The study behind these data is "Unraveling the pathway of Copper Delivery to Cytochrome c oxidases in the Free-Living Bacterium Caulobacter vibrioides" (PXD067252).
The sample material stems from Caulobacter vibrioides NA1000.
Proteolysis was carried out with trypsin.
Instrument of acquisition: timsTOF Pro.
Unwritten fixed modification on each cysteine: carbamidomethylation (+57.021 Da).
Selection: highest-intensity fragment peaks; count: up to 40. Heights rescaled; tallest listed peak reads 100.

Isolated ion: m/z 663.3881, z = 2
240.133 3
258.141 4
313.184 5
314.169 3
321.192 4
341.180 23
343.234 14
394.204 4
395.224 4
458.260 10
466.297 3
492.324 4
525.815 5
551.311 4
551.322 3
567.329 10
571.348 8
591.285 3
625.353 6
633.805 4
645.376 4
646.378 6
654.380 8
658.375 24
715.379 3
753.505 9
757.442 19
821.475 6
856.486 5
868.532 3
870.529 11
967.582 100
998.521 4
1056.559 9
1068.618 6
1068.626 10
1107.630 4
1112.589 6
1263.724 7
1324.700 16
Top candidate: GVTTPLVSIDPVK
How sure: confident, 99%
Mods: none | Chemical formula: C60H104N14O19 | Monoisotopic mass: 1324.7602 Da | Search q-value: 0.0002 | From protein: TonB-dependent outer membrane channel HutA (hutA, A0A0H3CA06) | Residues: 613-625 | Taxon: Caulobacter vibrioides | Neutral mass: 1324.762 Da | Specificity: one end was not made by the enzyme
Ions assigned: [(343.234, "y_3+"), (458.260, "y_4+"), (571.348, "y_5+"), (658.375, "y_6+"), (757.442, "y_7+"), (870.529, "y_8+"), (967.582, "y_9+"), (1068.626, "y_10+"), (258.141, "b_3+"), (525.815, "y_10-H2O++"), (240.133, "b_3-H2O+"), (341.180, "b_4-H2O+"), (551.322, "b_6-H2O+"), (654.380, "precursor-H2O++"), (625.353, "internal PLVSID")]